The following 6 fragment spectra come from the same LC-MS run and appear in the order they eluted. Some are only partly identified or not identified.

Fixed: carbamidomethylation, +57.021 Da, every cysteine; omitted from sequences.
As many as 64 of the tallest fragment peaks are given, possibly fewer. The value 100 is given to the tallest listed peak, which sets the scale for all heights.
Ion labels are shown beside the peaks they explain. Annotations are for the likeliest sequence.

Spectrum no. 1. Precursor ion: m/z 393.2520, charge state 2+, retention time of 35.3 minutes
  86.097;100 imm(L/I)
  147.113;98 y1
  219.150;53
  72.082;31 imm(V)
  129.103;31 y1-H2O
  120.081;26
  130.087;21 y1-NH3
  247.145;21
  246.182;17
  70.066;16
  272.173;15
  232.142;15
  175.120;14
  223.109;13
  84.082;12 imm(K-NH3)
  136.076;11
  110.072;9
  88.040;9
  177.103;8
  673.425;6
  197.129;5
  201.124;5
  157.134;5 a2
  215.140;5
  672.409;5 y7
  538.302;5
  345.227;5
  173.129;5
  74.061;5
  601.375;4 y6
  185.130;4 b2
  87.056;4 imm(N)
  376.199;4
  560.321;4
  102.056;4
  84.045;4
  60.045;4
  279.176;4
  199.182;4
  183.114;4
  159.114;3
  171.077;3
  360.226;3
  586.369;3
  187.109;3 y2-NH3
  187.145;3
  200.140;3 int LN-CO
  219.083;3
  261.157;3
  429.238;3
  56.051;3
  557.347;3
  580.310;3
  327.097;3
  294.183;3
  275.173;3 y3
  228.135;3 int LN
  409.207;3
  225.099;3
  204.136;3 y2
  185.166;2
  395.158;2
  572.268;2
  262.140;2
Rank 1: IALNVAGK - low, 60%
Neutral mass: 784.489 Da

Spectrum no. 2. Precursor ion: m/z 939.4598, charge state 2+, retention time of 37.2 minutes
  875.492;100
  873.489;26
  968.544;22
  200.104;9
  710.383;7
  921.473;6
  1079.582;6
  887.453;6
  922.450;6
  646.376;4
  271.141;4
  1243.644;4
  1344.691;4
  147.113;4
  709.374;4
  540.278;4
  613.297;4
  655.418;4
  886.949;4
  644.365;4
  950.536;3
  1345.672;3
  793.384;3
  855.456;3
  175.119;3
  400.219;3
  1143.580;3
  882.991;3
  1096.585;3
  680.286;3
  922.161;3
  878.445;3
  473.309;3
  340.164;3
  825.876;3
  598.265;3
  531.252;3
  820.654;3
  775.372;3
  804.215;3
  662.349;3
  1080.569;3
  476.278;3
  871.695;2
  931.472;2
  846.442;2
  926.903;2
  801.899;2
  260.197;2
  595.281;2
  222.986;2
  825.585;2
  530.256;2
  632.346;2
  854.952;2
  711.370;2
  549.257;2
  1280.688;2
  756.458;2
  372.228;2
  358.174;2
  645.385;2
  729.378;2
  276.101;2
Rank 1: none found
Neutral mass: 1876.905 Da

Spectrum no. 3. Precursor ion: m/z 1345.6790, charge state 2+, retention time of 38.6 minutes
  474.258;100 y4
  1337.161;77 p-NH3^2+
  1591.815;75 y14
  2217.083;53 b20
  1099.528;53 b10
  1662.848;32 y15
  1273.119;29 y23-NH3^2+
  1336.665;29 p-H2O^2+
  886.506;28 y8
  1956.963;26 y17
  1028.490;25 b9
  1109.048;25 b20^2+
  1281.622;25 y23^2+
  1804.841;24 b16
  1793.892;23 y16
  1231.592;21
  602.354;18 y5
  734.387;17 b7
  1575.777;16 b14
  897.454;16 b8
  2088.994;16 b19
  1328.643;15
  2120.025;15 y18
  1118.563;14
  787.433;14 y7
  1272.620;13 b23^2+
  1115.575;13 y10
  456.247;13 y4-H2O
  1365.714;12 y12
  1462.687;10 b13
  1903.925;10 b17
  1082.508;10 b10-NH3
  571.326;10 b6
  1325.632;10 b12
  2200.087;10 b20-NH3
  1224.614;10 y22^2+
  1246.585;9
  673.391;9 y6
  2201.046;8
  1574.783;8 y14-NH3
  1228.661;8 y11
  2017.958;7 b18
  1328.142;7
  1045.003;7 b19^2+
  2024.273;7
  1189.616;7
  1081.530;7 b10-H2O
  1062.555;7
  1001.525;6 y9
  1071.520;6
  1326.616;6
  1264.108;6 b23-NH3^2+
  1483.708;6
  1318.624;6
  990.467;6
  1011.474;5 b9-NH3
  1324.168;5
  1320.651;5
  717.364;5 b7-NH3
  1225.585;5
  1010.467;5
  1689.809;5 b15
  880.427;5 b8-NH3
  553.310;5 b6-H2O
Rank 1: KNGGTLYYMAPEHLNDVNAKPTEK - high, 99%
Calculated mass: 2689.3170 Da
Bonds covered: 17 of 23
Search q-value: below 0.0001
From protein: Receptor-interacting serine/threonine-protein kinase 1 (RIPK1, Q13546)
Neutral mass: 2689.343 Da

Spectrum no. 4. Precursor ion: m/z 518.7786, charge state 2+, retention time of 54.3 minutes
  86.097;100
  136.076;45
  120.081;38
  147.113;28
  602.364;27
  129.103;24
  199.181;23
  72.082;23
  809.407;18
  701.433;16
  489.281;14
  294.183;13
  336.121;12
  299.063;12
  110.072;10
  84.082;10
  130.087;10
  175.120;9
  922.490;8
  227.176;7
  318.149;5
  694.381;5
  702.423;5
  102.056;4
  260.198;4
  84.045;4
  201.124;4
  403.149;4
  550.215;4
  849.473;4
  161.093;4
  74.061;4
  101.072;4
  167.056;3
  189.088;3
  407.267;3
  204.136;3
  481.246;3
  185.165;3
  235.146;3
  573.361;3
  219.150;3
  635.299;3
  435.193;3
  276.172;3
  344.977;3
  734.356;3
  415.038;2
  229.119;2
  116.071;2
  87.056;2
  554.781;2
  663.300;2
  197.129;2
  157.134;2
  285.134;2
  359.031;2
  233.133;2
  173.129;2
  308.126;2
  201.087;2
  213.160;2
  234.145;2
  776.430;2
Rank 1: unidentified
Neutral mass: 1035.543 Da

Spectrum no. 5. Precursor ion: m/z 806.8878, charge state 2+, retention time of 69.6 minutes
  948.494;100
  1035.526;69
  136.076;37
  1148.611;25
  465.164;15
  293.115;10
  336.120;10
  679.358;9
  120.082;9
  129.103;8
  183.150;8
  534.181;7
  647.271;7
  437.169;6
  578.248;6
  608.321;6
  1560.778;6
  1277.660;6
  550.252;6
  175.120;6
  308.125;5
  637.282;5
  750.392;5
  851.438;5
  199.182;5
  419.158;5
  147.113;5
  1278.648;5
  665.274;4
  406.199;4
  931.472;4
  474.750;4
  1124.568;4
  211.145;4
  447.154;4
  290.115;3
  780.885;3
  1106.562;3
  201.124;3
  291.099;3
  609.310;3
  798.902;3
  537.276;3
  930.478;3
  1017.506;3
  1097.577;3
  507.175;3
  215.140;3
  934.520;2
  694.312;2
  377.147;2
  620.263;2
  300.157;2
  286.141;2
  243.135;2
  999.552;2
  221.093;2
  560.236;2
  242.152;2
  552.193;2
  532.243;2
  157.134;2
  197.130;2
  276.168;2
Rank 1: none found
Neutral mass: 1611.761 Da

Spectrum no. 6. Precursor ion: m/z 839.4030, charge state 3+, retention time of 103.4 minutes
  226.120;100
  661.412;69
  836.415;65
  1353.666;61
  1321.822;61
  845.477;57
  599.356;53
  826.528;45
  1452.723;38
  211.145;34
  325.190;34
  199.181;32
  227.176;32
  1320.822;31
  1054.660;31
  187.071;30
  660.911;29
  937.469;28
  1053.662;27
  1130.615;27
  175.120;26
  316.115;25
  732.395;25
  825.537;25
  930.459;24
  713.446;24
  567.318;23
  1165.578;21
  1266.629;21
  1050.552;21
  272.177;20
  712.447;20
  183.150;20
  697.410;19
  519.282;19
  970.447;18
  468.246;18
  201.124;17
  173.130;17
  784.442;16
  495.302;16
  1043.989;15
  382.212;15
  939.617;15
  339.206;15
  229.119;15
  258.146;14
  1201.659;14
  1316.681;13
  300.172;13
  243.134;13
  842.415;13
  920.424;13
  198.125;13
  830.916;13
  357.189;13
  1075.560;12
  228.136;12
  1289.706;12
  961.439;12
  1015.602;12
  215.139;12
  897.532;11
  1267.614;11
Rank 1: no peptide assigned
Neutral mass: 2515.187 Da

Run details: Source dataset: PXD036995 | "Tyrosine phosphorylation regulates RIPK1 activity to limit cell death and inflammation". The biological source of the sample is Homo sapiens. The study asks how tyrosine phosphorylation of RIPK1 regulates TNF-induced cell death and inflammation. For the proteomics part, Flag-tagged human RIPK1 was overexpressed in HEK293T cells and immunoprecipitated to identify associated proteins, including candidate kinases, by LC-MS/MS of excised gel bands. Conditions of this sample: strain: HEK293T; material: cells; genotype: overexpression of Flag-tagged human RIPK1; treatment: anti-Flag pull-down of Flag-RIPK1; extract: anti-Flag immunoprecipitate, in-gel tryptic digest. The enzyme used for digestion was trypsin. Recorded with HCD fragmentation (instrument: Orbitrap Fusion).